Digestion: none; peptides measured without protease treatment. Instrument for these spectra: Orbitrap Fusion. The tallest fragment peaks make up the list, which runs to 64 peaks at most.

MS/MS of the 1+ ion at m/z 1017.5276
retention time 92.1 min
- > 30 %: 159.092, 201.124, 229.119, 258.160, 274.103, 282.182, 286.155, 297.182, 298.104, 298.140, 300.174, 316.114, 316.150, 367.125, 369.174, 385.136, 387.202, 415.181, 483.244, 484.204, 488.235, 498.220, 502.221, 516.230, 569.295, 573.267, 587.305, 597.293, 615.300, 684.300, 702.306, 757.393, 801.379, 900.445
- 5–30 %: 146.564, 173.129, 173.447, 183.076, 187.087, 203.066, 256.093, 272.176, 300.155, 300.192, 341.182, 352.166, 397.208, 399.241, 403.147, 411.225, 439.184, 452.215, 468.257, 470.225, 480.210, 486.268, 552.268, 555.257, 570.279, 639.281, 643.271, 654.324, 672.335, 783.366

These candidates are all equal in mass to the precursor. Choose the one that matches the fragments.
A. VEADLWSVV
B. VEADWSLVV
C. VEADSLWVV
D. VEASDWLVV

Best fit: C
The number of matched b and y ions is 5 for A, 5 for B, 7 for C and 5 for D.

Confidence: 0.99
Marked peaks: immonium W (159.09) | a2 (201.12) | b2 (229.12) | internal ADS-H2O (256.09) | internal ADS (274.10) | internal EAD-H2O (298.10) | internal DSL-H2O (298.14) | b3 (300.16) | internal EAD (316.11) | internal DSL (316.15) | internal SLW (387.20) | internal LWV (399.24) | internal EADS (403.15) | b4 (415.18) | b5-H2O (484.20) | internal SLWV (486.27) | b5 (502.22) | a6 (587.31) | b6-H2O (597.29) | b6 (615.30) | b7-H2O (783.37) | b7 (801.38) | b8 (900.45)